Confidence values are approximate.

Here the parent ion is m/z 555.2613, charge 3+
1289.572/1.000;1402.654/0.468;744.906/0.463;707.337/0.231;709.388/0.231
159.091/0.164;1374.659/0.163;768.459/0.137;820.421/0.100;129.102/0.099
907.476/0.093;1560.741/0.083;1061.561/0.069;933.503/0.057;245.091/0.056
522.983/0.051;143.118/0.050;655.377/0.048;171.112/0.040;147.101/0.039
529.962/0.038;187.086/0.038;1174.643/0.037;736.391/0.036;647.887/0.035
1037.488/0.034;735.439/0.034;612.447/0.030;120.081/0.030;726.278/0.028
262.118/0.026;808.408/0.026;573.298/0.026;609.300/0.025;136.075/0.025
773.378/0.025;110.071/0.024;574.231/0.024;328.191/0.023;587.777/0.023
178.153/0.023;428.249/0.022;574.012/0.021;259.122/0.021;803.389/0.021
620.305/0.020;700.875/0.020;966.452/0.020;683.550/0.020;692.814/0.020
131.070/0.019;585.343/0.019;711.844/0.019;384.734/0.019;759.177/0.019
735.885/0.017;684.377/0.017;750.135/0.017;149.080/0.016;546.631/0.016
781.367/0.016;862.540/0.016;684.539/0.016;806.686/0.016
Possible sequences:
1) SDRTITEYAHDIWG - 99%
PTMs: none; Elemental formula: C73H106N20O25; Calculated monoisotopic mass: 1662.7638 Da; Mass error: -1.0 ppm; Bond coverage: 7 of 13; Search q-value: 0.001; Protein: Glycogen phosphorylase, brain form (PYGB, Q3B7M9); Location: 814-827; Protein's organism: Bos taurus; Observed mass: 1662.762 Da
Peak labels: 110.07 is immonium H | 136.08 is immonium Y | 159.09 is immonium W | 262.12 is y2 | 573.30 is b5 | 587.78 is b10 2+ | 803.39 is b7 | 966.45 is b8 | 1037.49 is b9 | 1289.57 is b11 | 1374.66 is a12 | 1402.65 is b12

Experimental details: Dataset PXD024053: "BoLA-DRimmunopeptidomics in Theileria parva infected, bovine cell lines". Sample source (organism): Bos taurus. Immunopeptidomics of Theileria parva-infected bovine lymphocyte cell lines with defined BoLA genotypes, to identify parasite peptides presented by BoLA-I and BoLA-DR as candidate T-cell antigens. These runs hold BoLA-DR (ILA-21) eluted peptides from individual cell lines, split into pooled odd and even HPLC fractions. Cell lysis, BoLA-I depletion then BoLA-DR immunoaffinity capture (ILA-21), acid elution, RP-HPLC fractionation with odd/even pooling; nanoLC-MS/MS on PepMap C18, HCD top20 on Orbitrap Fusion Lumos or Q Exactive HF-X. The spectra come from peptides that were not subjected to protease digestion.